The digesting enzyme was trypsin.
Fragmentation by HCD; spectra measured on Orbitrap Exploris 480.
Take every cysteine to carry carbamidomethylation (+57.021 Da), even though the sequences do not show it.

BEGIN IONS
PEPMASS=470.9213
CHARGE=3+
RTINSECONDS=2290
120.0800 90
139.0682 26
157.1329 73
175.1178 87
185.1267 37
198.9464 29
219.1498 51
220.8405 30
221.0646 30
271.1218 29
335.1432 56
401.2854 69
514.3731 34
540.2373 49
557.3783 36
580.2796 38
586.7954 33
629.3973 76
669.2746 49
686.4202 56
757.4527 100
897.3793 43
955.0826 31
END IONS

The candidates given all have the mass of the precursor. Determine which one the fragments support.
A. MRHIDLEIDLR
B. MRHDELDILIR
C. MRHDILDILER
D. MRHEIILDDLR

Pick B, MRHDELDILIR.

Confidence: 99%
Peaks accounted for:
ion	m/z
y1	175.1178
b2-NH3	271.1218
b5(2+)	335.1432
y3	401.2854
y4	514.3731
b4	540.2373
y5	629.3973
b5	669.2746
b7	897.3793